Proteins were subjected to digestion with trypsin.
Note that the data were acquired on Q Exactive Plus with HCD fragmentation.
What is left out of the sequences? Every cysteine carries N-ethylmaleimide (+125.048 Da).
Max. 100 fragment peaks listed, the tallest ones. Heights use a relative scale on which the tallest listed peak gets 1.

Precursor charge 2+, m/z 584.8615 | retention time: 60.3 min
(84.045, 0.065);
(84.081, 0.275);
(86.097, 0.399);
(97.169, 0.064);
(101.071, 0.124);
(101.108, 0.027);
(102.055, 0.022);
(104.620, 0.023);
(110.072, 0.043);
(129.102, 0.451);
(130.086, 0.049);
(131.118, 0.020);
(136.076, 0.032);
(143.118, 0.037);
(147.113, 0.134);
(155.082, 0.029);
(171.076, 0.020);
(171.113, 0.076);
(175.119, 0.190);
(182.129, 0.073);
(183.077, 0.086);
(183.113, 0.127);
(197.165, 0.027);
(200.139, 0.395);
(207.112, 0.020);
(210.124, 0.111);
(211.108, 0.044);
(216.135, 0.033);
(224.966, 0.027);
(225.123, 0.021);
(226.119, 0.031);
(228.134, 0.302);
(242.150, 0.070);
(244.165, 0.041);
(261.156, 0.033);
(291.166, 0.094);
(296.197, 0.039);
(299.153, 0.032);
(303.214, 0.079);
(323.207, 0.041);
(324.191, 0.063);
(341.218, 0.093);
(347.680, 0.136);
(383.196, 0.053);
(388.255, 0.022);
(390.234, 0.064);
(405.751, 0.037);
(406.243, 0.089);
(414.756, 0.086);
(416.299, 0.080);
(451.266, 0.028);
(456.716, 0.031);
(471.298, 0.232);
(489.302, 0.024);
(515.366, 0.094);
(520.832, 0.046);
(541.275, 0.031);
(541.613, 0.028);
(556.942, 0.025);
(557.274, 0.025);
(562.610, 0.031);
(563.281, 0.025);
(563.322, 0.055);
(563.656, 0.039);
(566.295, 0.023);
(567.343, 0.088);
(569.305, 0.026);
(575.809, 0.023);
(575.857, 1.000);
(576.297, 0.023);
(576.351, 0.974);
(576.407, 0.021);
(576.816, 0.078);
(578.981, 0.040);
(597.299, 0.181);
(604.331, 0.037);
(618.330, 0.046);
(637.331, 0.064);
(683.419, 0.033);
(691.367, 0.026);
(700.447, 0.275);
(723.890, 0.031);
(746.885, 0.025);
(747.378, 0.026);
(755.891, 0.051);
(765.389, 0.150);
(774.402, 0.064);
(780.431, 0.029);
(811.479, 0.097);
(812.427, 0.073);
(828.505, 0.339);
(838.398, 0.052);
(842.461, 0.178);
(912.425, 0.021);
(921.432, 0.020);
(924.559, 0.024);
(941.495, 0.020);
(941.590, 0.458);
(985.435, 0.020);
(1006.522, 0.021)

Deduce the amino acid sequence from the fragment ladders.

The neutral mass is 1167.708 Da for the 2+ precursor at m/z 584.8615.

y ions read from the C-terminal end; the starting point is water plus a proton (19.018):
y1 175.119: +156.101 = R
y2 303.214: +128.095 = K
y3 416.299: +113.085 = L/I
y4 515.366: +99.067 = V
y6 700.447: +185.081 = a gap consistent with A + N, or G + Q
y7 828.505: +128.058 = Q
y8 941.590: +113.085 = L/I
What is left from the last y ion to MH+: 227.13 = a gap consistent with A + R, or L/I + N, or Q + V

From the N-terminus, the b series, with one proton (1.007) as its origin:
b2 228.134: +227.127 = a gap consistent with A + R, or L/I + N, or Q + V
b3 341.218: +113.084 = L/I

Reading, N- to C-terminus: [227.127]LQ[185.081]VLKR (unresolved stretches are given as masses). Mass does not tell L from I, so L stands for either.

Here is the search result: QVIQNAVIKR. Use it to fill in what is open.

227.127: QV, 227.127 by calculation
185.081: NA, 185.080 by calculation
Total: 1167.709 Da calculated, 1167.708 Da from the precursor.

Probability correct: 0.99
Peak identities:
imm Q-NH3: 84.045
imm K-NH3: 84.081
imm L/I: 86.097
a1: 101.071
imm K: 101.108
internal AV-CO: 143.118
internal AV: 171.113
y1: 175.119
a2: 200.139
b2-H2O: 210.124
b2-NH3: 211.108
b2: 228.134
internal IQ: 242.150
y2: 303.214
b3-H2O: 323.207
b3-NH3: 324.191
b3: 341.218
y7-NH3(2+): 406.243
y7(2+): 414.756
y3: 416.299
b4-H2O: 451.266
y8(2+): 471.298
y4: 515.366
y9(2+): 520.832
b5-NH3: 566.295
prec-H2O(2+): 575.857
prec-NH3(2+): 576.351
b6-NH3: 637.331
y6-NH3: 683.419
y6: 700.447
y7-NH3: 811.479
y7: 828.505
y8-NH3: 924.559
y8: 941.590